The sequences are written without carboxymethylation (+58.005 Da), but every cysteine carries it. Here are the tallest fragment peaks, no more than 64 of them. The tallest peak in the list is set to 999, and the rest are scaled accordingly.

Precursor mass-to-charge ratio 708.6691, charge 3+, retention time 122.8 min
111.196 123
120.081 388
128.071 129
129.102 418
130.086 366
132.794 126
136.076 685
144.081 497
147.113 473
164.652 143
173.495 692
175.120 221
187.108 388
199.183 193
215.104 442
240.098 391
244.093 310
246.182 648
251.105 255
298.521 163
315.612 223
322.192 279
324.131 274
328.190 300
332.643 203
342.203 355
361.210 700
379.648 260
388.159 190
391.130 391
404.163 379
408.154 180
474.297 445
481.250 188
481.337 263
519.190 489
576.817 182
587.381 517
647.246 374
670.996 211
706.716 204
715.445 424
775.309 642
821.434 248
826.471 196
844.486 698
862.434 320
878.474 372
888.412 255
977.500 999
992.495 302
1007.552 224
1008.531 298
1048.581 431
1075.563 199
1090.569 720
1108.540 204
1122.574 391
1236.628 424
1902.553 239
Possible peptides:
- DQM[+15.9949]QQQLNDYEQLLDVK [secure, 99%]
Modified residues: oxidation on M3
Mass error: +0.6 ppm
Intensity explained: 46%
Bond coverage: 15 of 16
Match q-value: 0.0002
Species: Homo sapiens
Matched peaks: y3+ at 361.210, y7+ at 844.486, Y immonium at 136.076, y2+ at 246.182, b6+ at 775.309, y5+ at 587.381, b4+ at 519.190, y1+ at 147.113, y4+ at 474.297, y6+ at 715.445, y10+ at 1236.628, y1-H2O+ at 129.102, b3+ at 391.130, y9+ at 1122.574, int. QM[+15.9949]Q at 404.163, b5+ at 647.246, y1-NH3+ at 130.086, int. LLD at 342.203, b2+ at 244.093, int. LDV at 328.190, y8+ at 1007.552, y7-H2O+ at 826.471

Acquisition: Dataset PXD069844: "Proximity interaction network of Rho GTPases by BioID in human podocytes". The sample comes from Homo sapiens. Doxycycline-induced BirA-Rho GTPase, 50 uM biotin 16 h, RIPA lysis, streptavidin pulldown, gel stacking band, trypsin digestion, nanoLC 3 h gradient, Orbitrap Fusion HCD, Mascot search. Protein cleavage by trypsin. MS/MS acquired on Orbitrap Fusion.